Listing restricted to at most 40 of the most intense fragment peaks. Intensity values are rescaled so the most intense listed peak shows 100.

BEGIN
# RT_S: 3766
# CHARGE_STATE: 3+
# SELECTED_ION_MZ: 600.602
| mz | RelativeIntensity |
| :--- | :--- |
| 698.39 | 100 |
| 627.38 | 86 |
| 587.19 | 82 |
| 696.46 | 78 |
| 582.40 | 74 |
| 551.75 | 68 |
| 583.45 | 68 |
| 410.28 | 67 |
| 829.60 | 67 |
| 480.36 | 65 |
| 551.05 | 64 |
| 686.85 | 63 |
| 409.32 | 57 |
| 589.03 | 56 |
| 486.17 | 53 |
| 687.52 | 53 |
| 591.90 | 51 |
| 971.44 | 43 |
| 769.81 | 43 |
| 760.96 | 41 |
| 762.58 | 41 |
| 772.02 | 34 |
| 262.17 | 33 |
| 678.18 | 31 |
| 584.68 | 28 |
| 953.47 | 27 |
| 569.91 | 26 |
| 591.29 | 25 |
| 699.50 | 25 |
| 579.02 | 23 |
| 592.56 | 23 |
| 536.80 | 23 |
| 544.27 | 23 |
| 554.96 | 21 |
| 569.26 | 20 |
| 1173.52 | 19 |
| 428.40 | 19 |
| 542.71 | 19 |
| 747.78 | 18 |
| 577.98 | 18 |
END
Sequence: EQGIN[Deamidated]GQNEMAFAFDK 85% / EQGINGQ[Deamidated]NEMAFAFDK 10%
The doubt is over which residue is modified.
Molecular formula: C77H114N20O28S
Matched intensity: 63%
Residues the ladder does not order: E1-Q2, G3-I4, N5-Q7, N8-E9, D15-K16
Fragment assignments (first sequence):
698.39: y6
627.38: y5
587.19: b11^2+
696.46: b13^2+
551.75: b10^2+
410.28: b4-18
829.60: y7
480.36: y4
686.85: y12^2+
409.32: y3
486.17: b9^2+
971.44: b9
769.81: b14^2+
760.96: b14-18^2+
772.02: y14^2+
262.17: y2
953.47: b9-18
699.50: y6 isotope
536.80: y9^2+
1173.52: b11
428.40: b4
542.71: b10-18^2+

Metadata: The digesting enzyme was trypsin. How were the spectra acquired? On LTQ Orbitrap, using CID. MS2 resolution: low (0.5 m/z tolerance).